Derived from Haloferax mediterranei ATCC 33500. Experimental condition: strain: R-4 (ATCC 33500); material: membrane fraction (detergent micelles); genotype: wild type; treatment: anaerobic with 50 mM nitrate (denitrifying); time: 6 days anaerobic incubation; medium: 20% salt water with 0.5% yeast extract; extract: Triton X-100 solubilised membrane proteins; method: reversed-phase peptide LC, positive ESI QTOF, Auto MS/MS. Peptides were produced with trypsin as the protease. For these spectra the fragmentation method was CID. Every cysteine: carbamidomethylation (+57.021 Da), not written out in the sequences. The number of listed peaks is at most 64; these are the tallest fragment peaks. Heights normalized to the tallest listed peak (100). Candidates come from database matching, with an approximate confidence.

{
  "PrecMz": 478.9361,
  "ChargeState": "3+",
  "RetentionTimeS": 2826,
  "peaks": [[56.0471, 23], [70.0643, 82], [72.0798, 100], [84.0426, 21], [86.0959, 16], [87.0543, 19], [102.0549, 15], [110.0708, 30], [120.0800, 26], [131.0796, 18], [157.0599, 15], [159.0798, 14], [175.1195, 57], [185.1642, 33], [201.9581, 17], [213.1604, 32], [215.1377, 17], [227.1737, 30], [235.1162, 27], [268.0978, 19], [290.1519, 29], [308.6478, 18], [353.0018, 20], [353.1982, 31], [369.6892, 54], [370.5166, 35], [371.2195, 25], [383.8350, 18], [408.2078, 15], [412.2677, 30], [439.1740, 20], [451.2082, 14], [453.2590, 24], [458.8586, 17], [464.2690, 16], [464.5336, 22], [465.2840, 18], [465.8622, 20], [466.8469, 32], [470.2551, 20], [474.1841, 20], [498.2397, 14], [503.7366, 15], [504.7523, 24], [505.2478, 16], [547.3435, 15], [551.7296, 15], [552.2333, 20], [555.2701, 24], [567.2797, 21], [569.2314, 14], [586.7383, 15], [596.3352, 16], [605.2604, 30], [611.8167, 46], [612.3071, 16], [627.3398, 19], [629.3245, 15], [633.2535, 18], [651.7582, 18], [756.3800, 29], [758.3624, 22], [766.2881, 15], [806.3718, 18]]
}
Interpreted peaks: 175.1195 y1; 498.2397 y4; 758.3624 y6; 504.7523 y8 2+; 555.2701 y9 2+; 370.5166 y9 3+; 611.8167 y10 2+; 213.1604 b2; 185.1642 a2; 465.2840 internal ILTH; 70.0643 Imm-P; 72.0798 Imm-V; 86.0959 Imm-L/I; 110.0708 Imm-H
Interpretation: VILTHLYPHADR (firm, 98%)
Modifications: none; Molecular formula: C66H103N19O17; Theoretical neutral mass: 1433.7779 Da; Precursor mass error: +5.9 ppm; Matched intensity: 34%; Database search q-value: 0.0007; Protein match: MBL fold metallo-hydrolase (elaC, I3R891); Species: Haloferax mediterranei; Precursor neutral mass: 1433.786 Da